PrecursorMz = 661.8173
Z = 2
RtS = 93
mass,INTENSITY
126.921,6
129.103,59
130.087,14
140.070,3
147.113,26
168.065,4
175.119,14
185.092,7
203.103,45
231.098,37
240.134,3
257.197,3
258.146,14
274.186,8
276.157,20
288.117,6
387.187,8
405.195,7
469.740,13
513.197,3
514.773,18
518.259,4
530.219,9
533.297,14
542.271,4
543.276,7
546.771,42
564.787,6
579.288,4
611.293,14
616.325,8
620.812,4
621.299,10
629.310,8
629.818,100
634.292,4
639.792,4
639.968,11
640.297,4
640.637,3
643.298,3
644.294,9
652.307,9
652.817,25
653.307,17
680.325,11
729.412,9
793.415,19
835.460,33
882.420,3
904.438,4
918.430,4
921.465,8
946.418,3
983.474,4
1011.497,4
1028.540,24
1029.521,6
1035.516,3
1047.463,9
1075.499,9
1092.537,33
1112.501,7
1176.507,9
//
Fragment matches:
precursor-64(2+) 629.818
y(1)-18 129.103
a(2) 203.103
y(9)(2+) 546.771
b(2) 231.098
y(9) 1092.537
y(1) 147.113
precursor-18(2+) 652.817
y(9)-64 1028.540
y(2) 276.157
y(6) 793.415
y(9)-64(2+) 514.773
precursor-17(2+) 653.307
y(4) 533.297
y(10)(2+) 611.293
y(1)-17 130.087
y(2)-18 258.146
y(5) 680.325
b(9) 1047.463
b(10) 1176.507
y(6)-64 729.412
y(9)-17 1075.499
b(5) 530.219
y(3)-18 387.187
y(5)-64 616.325
y(7) 921.465
y(3) 405.195
b(3) 288.117
b(8) 918.430
y(7)-17 904.438
y(8)(2+) 518.259
b(9)-64 983.474
b(5)-17 513.197
b(6) 643.298
y(8) 1035.516
Possible identities:
- TEGNQLM(+15.99)KEEK (confident)
Theoretical neutral mass: 1321.6184 Da
Backbone bonds with an ion: 10 of 10
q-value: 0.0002
Neutral mass: 1321.620 Da
Stretches of unproven order: none

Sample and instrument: Digestion enzyme: trypsin. Fragmentation: HCD.